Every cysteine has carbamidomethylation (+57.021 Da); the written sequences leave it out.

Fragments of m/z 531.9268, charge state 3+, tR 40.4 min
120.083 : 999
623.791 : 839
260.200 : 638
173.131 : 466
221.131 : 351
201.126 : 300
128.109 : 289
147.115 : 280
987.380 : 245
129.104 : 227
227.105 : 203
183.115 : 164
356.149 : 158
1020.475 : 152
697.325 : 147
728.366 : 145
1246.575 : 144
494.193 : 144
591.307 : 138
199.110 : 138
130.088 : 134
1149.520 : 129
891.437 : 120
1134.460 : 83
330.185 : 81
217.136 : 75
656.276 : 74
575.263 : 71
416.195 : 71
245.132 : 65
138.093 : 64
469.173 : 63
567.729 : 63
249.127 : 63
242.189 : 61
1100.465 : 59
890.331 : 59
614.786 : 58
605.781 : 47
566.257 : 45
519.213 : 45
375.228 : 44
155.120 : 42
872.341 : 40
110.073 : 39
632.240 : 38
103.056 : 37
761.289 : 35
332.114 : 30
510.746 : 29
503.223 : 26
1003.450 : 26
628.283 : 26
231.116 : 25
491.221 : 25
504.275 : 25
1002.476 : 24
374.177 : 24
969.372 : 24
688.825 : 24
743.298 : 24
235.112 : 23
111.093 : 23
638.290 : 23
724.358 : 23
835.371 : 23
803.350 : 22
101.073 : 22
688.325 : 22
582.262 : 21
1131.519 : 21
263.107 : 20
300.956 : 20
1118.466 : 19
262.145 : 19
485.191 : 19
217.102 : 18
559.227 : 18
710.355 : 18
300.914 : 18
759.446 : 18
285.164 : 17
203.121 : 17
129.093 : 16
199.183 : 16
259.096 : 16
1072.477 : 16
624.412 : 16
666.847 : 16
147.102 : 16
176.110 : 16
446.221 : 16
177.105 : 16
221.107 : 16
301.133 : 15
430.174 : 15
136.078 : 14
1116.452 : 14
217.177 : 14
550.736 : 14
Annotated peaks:
- y1 +K, 147.115
- y2 +L, 260.200
- y3 +D, 375.228
- y4 +E, 504.275
- y5 +S, 591.307
- y6 +H, 728.366
- y7 +Y, 891.437
- y7²⁺, 446.221
- y8 +E, 1020.475
- y8²⁺, 510.746
- y9 +E, 1149.520
- y9²⁺, 575.263
- y10 +P, 1246.575
- y10²⁺, 623.791
- y10³⁺, 416.195
- y11²⁺ +F, 697.325
- b2 +VT, 201.126
- y1-H2O, 129.104
- y1-NH3, 130.088
- y2-H2O, 242.189
- y6-H2O, 710.355
- y9-H2O, 1131.519
- y9-H2O²⁺, 566.257
- y10-H2O²⁺, 614.786
- y11-H2O²⁺, 688.325
- b2-H2O, 183.115
- b3-H2O, 330.185
- b9-H2O, 1072.477
- a2, 173.131
- int PE-CO, 199.110
- int FP-CO, 217.136
- int TF-CO, 221.131
- int PE, 227.105
- int TF-H2O, 231.116
- int FP, 245.132
- int TF, 249.127
- int EE, 259.096
- int YH, 301.133
- int SED, 332.114
- int PEE, 356.149
- int FPE, 374.177
- int EYH, 430.174
- int HSED, 469.173
- int FPEE, 503.223
- int PEEY, 519.213
- int PEEYH, 656.276
- imm H, 110.073
- imm F, 120.083
- imm Y, 136.078
- y11-H2O²⁺+i, 688.825
Top hit: VTFPEEYHSEDLK
How sure: confident
Runners-up: none close
Mods: none
Formula: C72H104N16O25
Mass error: +14.2 ppm
Precursor neutral mass: 1592.759 Da
Stretches of unproven order: V1-T2

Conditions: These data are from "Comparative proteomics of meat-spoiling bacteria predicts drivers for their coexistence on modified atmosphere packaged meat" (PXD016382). Conditions of this sample: material: bacterial cells; medium: meat simulation medium; time: exponential growth phase. Digestion of the proteins employed trypsin. Instrument: Q Exactive HF-X (fragmentation by HCD).